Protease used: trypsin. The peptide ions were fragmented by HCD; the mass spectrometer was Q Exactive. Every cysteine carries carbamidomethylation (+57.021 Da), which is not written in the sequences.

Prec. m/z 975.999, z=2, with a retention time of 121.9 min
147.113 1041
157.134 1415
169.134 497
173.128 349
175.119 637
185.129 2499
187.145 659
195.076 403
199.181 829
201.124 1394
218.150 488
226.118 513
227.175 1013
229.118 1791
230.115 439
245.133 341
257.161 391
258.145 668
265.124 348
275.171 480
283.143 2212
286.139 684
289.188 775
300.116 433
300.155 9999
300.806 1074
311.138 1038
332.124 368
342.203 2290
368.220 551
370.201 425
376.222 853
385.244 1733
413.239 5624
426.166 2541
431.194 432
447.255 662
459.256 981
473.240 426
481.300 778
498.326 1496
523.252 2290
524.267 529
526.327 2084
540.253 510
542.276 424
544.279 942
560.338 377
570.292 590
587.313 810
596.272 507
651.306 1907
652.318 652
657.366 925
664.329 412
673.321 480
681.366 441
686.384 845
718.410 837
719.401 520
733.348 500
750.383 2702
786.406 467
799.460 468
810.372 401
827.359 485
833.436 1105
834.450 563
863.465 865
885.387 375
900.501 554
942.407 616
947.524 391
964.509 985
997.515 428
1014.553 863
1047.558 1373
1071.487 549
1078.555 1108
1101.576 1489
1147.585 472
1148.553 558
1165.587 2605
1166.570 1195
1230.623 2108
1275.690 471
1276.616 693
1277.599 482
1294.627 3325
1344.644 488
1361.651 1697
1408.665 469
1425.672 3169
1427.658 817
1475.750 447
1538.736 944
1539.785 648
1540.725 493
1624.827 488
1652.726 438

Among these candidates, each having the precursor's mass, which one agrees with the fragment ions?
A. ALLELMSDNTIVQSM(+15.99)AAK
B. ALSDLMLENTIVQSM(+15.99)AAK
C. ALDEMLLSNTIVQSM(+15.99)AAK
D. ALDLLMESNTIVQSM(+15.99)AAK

The peptide is ALDLLMESNTIVQSM(+15.99)AAK (D). b and y ion matches: 10 for A, 10 for B, 14 for C and 19 for D.

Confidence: secure, 99%
Ions assigned:
b3	300.155
b4	413.239
y12	1294.627
y13	1425.672
y7	750.383
y11	1165.587
b2	185.129
int LDL	342.203
y5	523.252
y12-CH4SO	1230.623
b5	526.327
y6	651.306
int LD	229.118
a4	385.244
a5	498.326
a2	157.134
y2-NH3	201.124
y10	1078.555
y1	147.113
int LL	227.175
y9	964.509
y5-CH4SO	459.256
y14	1538.736
b6	657.366
y8	863.465
y10-CH4SO	1014.553
y7-CH4SO	686.384
int LL-CO	199.181
y6-CH4SO	587.313
y3	289.188
y12-H2O	1276.616
y11-NH3	1148.553
y7-NH3	733.348
y2	218.150
y12-NH3	1277.599
y11-H2O	1147.585
b7	786.406
int DLLM	473.240
int LM	245.133